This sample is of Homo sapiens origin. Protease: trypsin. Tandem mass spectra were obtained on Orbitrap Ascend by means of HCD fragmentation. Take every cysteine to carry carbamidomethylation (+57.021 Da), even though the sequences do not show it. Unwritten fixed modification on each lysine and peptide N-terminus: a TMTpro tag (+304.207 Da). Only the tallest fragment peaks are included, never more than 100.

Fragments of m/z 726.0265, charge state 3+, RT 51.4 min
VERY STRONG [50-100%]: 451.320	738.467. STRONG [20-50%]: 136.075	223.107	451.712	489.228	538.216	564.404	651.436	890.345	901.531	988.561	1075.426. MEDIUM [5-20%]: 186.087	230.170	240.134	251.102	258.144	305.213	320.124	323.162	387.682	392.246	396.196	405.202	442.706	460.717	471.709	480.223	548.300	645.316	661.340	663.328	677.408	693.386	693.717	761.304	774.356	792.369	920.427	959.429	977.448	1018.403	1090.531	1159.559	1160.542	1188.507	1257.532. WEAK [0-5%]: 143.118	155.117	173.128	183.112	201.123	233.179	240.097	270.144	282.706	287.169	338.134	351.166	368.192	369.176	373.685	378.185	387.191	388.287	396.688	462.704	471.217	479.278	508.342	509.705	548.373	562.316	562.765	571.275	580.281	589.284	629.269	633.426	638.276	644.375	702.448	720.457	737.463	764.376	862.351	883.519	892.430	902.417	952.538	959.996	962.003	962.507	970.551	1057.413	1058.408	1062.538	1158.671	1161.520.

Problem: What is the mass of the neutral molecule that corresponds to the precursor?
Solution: Neutral mass = 3 × (m/z − 1.00728) = 2175.058 Da.

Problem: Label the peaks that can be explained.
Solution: y1 (451.320), y2 (564.404), y2++ (282.706), y3 (651.436), y4 (738.467), y5 (901.531), y6 (988.561), y8 (1158.671), b1 (392.246), b2 (479.278), b4 (761.304), b5 (890.345), b6 (1018.403), b7 (1075.426), b8 (1188.507), y3-H2O (633.426), y4-H2O (720.457), y5-H2O (883.519), y6-H2O (970.551), b3-H3PO4 (548.300), b4-H3PO4 (663.328), b5-H3PO4 (792.369), b6-H3PO4 (920.427), b7-H3PO4 (977.448), b7-H2O (1057.413), b7-NH3 (1058.408), b8-H3PO4 (1090.531), b9-H2O (1257.532), a5 (862.351), int LS-CO (173.128), int LS-H2O (183.112), int QG (186.087), int LS (201.123), int SY-CO (223.107), int GLS-H2O (240.134), int SY (251.102), int GLS (258.144), int SYS-H2O (320.124), int SYS (338.134), imm. Y (136.075), tag ion (305.213)

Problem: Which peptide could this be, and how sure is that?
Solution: {"SSS(ph)DEQGLSYSSLK": "highly likely, 95%", "SS(ph)SDEQGLSYSSLK": "less likely, 5%"}
These differ only in where the modification sits.

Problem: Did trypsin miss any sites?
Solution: Missed cleavages: none.

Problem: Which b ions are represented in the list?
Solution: b1, b2, b4, b5, b6, b7 and b8.

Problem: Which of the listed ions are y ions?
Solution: y1, y2, y3, y4, y5, y6 and y8.